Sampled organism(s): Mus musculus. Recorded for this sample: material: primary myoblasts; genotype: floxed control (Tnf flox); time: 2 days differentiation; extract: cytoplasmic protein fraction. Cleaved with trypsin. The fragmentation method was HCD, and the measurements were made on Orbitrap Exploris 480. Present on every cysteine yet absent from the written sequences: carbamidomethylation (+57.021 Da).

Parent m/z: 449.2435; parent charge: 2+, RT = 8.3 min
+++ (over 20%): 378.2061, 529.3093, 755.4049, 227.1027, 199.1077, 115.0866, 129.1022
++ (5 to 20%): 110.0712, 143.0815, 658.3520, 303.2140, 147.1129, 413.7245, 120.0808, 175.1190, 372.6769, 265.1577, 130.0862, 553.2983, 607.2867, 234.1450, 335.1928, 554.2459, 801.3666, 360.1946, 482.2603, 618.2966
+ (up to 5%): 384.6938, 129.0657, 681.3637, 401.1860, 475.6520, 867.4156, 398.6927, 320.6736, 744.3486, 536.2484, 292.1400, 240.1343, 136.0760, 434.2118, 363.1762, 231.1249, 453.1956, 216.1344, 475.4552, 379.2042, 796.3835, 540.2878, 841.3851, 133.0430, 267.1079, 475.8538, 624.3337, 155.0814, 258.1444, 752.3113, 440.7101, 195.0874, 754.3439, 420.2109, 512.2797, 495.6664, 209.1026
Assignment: AAPEPEKR (high)
Calculated monoisotopic mass: 896.4716 Da; Error: +1.0 ppm; Bond coverage: 6 of 7; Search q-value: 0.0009; Taxon: Mus musculus
Labelled peaks: a2 115.0866, b2 143.0815, y1 175.1190, int. PE-CO 199.1077, int. PE 227.1027, b3 240.1343, int. EK 258.1444, y4^2 265.1577, y2 303.2140, y5-H2O^2 320.6736, y6^2 378.2061, y7^2 413.7245, int. PEPE 453.1956, y4-NH3 512.2797, y4 529.3093, y5 658.3520, y6 755.4049